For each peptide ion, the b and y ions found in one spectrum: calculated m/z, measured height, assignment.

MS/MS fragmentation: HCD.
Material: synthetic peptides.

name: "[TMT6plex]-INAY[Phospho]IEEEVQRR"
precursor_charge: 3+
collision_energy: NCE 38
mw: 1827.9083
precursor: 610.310
mz_values: [166.114, 175.119, 230.143, 279.677, 331.220, 343.254, 344.198, 408.720, 457.297, 459.279, 473.241, 528.334, 529.783, 558.347, 651.298, 686.816, 687.390, 743.838, 771.364, 816.432, 827.906, 884.448, 945.475, 1013.491, 1058.559, 1142.533, 1271.576, 1370.644, 1498.703]
intensity_values: [700, 6699, 1300, 4599, 600, 2400, 5497, 7402, 2400, 900, 1899, 9999, 1500, 700, 300, 800, 400, 2199, 6298, 500, 1500, 2300, 400, 1700, 200, 800, 500, 100, 100]
label: ["y2(2+)", "y1", "y3(2+)", "y4(2+)", "y2", "b1", "y5(2+)", "y6(2+)", "b2", "y3", "y7(2+)", "b3", "y8(2+)", "y4", "y9(2+)", "y10(2+)", "y5", "y11(2+)", "b4", "y6", "b11(2+)", "b5", "y7", "b6", "y8", "b7", "b8", "b9", "b10"]

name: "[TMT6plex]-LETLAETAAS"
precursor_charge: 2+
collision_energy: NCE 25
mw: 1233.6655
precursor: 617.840
mz_values: [177.087, 248.124, 349.172, 573.345, 686.429, 757.466, 886.508, 987.556, 1058.593]
intensity_values: [3683, 526, 1052, 1052, 7894, 9475, 9999, 4737, 4209]
label: ["y2", "y3", "y4", "b3", "b4", "b5", "b6", "b7", "b8"]

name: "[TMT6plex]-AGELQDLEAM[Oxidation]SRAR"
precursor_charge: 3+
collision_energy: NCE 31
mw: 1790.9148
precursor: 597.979
mz_values: [175.119, 354.185, 475.248, 487.271, 600.355, 728.414, 809.409, 843.441, 956.525, 1085.568]
intensity_values: [1666, 2500, 5834, 4167, 2500, 1666, 833, 9999, 833, 1666]
label: ["y1", "y6(2+)", "y8(2+)", "b3", "b4", "b5", "b13(2+)", "b6", "b7", "b8"]

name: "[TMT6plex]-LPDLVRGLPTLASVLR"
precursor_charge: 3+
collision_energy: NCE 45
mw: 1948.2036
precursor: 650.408
mz_values: [175.119, 288.203, 343.254, 440.307, 462.297, 474.303, 545.341, 547.350, 555.334, 646.400, 658.425, 668.418, 697.946, 702.942, 738.461, 759.472, 767.486, 781.977, 803.986, 856.525, 1026.631, 1291.794]
intensity_values: [9999, 1000, 8598, 800, 1000, 1400, 1200, 800, 7499, 1700, 1200, 3701, 3100, 800, 1300, 1700, 1899, 900, 800, 6801, 3899, 1000]
label: ["y1", "y2", "b1", "b2", "b6(2+)", "y4", "y5", "b8(2+)", "b3", "b10(2+)", "y6", "b4", "y13(2+)", "b11(2+)", "b12(2+)", "y7", "b5", "b13(2+)", "y15(2+)", "y8", "y10", "b10"]

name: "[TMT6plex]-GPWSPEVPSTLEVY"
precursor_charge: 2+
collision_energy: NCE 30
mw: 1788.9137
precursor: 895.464
mz_values: [182.081, 281.150, 570.324, 657.356, 808.409, 883.451, 982.520, 1267.652, 1509.779]
intensity_values: [700, 600, 400, 1800, 700, 2900, 9999, 400, 400]
label: ["y1", "y2", "b3", "b4", "y7", "b6", "b7", "b10", "b12"]

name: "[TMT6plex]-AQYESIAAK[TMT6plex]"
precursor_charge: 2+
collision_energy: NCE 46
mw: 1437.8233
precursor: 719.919
mz_values: [301.207, 376.276, 429.266, 447.313, 518.350, 592.329, 631.434, 718.466, 721.372, 808.404, 921.488]
intensity_values: [9999, 4799, 9398, 4299, 2800, 2700, 800, 1000, 6899, 5000, 800]
label: ["b1", "y1", "b2", "y2", "y3", "b3", "y4", "y5", "b4", "b5", "b6"]

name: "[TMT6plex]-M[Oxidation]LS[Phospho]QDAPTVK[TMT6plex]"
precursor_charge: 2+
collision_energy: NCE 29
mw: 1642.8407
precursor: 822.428
mz_values: [376.276, 377.206, 475.344, 490.290, 576.392, 634.328, 673.445, 744.482, 859.509, 900.374, 971.411, 987.567, 1154.566]
intensity_values: [7099, 2400, 1300, 1100, 400, 200, 6201, 9999, 1300, 1400, 700, 1600, 200]
label: ["y1", "b1", "y2", "b2", "y3", "y9(2+)", "y4", "y5", "y6", "b5", "b6", "y7", "y8"]

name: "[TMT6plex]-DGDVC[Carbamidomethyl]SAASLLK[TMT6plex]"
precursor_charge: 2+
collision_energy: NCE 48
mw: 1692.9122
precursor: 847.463
mz_values: [345.197, 376.276, 402.219, 489.360, 517.246, 602.444, 616.314, 689.476, 760.513, 776.345, 863.377, 934.414, 1005.451, 1092.483]
intensity_values: [3200, 3000, 1000, 1000, 9999, 300, 1200, 300, 100, 900, 800, 600, 400, 200]
label: ["b1", "y1", "b2", "y2", "b3", "y3", "b4", "y4", "y5", "b5", "b6", "b7", "b8", "b9"]

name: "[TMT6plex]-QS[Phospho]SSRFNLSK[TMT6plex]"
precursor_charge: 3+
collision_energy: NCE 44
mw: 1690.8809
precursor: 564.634
mz_values: [120.081, 358.229, 376.276, 463.308, 540.822, 576.392, 584.338, 690.435, 837.503]
intensity_values: [7201, 3200, 6098, 9999, 300, 3100, 1300, 2099, 1500]
label: ["F immonium", "b1", "y1", "y2", "y7(2+)", "y3", "y8(2+)", "y4", "y5"]

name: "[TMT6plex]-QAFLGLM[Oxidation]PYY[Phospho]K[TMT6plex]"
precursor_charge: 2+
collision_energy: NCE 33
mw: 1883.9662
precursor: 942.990
mz_values: [358.229, 376.276, 429.266, 576.334, 619.305, 689.418, 746.440, 782.369, 859.524, 879.422, 1006.559, 1026.457, 1139.541, 1196.562, 1309.646, 1527.752]
intensity_values: [6899, 4299, 6098, 6899, 1800, 6000, 4099, 500, 4799, 9999, 2199, 700, 300, 1000, 400, 400]
label: ["b1", "y1", "b2", "b3", "y2", "b4", "b5", "y3", "b6", "y4", "b7", "y5", "y6", "y7", "y8", "y10"]

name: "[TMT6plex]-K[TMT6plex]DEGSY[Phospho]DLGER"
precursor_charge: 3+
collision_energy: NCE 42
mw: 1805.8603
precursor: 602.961
mz_values: [175.119, 294.218, 304.162, 351.731, 361.183, 416.252, 444.763, 474.267, 488.279, 587.428, 589.294, 609.794, 667.307, 702.455, 723.850, 752.360, 816.882, 832.324, 919.356, 976.377, 1105.420, 1220.447]
intensity_values: [7997, 1000, 800, 9999, 1800, 1999, 900, 9198, 1300, 100, 400, 600, 4399, 200, 300, 500, 500, 200, 200, 600, 300, 200]
label: ["y1", "b1(2+)", "y2", "b2(2+)", "y3", "b3(2+)", "b4(2+)", "y4", "b5(2+)", "b1", "y5", "b6(2+)", "b7(2+)", "b2", "b8(2+)", "b9(2+)", "b10(2+)", "y6", "y7", "y8", "y9", "y10"]

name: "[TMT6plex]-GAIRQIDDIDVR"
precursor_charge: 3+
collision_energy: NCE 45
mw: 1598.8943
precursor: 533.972
mz_values: [175.119, 274.187, 287.192, 314.211, 358.229, 378.240, 389.214, 434.782, 471.313, 492.295, 502.298, 549.809, 606.351, 617.325, 627.414, 663.864, 732.352, 845.436]
intensity_values: [3501, 9999, 400, 600, 1700, 300, 200, 100, 1100, 1100, 500, 2800, 200, 300, 300, 700, 200, 100]
label: ["y1", "y2", "b1", "b4(2+)", "b2", "b5(2+)", "y3", "b6(2+)", "b3", "b7(2+)", "y4", "b8(2+)", "b9(2+)", "y5", "b4", "b10(2+)", "y6", "y7"]

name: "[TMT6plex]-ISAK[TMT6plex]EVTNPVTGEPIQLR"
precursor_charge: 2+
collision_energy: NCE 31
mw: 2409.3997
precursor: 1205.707
mz_values: [175.119, 288.203, 343.254, 416.262, 430.286, 626.398, 749.456, 812.462, 858.581, 893.012, 913.510, 955.549, 987.624, 991.068, 1034.584, 1062.109, 1086.692, 1109.631, 1118.651, 1187.740, 1223.674, 1301.783, 1324.722, 1423.790, 1497.904, 1552.833, 1785.016]
intensity_values: [2900, 900, 3200, 900, 900, 9999, 900, 1800, 2300, 1000, 2099, 1600, 3798, 1200, 5497, 1000, 2700, 7900, 1300, 3100, 2800, 7099, 4199, 3000, 1600, 1700, 3601]
label: ["y1", "y2", "b1", "y3", "b2", "y5", "b10(2+)", "y7", "b4", "b13(2+)", "y8", "y15(2+)", "b5", "y16(2+)", "y17(2+)", "b16(2+)", "b6", "y10", "b17(2+)", "b7", "y11", "b8", "y12", "y13", "b10", "y14", "b13"]